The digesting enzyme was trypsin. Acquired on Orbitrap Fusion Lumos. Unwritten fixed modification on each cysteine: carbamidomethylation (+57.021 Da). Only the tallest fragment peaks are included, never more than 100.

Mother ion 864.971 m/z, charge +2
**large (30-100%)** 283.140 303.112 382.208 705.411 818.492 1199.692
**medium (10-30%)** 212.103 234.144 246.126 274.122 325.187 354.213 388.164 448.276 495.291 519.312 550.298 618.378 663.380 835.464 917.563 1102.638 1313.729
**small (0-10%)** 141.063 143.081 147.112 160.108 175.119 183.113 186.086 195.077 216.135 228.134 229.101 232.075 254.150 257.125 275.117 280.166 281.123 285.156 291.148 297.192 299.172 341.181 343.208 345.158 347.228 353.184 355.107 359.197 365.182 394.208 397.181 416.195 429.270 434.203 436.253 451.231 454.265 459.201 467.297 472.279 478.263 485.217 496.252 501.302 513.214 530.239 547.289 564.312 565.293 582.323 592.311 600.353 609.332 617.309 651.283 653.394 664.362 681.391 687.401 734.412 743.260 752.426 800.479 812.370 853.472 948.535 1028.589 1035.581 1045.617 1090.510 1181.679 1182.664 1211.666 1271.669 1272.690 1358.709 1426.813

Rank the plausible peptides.
AACLNPGQVISVATLSK (99%)

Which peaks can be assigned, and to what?
m/z 1199.69: y12
m/z 303.11: b3
m/z 382.21: int. LNPG
m/z 705.41: y7
m/z 283.14: int. PGQ
m/z 818.49: y8
m/z 246.13: int. CL-CO
m/z 495.29: int. PGQVI
m/z 519.31: y5
m/z 212.10: int. NP
m/z 325.19: int. LNP
m/z 388.16: int. CLN
m/z 274.12: int. CL
m/z 917.56: y9
m/z 234.14: y2
m/z 448.28: y4
m/z 1102.64: y11
m/z 1313.73: y13
m/z 618.38: y6
m/z 582.32: int. PGQVIS
m/z 347.23: y3
m/z 232.08: int. AC
m/z 485.22: int. CLNP
m/z 275.12: a3
m/z 1181.68: y12-H2O
m/z 1045.62: y10
m/z 600.35: y12(2+)
m/z 143.08: b2
m/z 147.11: y1
m/z 416.20: b4
m/z 397.18: int. NPGQ
m/z 186.09: int. GQ
m/z 530.24: b5
m/z 459.20: int. ACLN
m/z 1182.66: y12-NH3
m/z 345.16: int. ACL
m/z 228.13: int. LN
m/z 513.21: b5-NH3
m/z 1028.59: y10-NH3
m/z 1426.81: y14
m/z 501.30: y5-H2O
m/z 687.40: y7-H2O
m/z 285.16: int. GQV
m/z 800.48: y8-H2O
m/z 812.37: b8
m/z 216.14: y2-H2O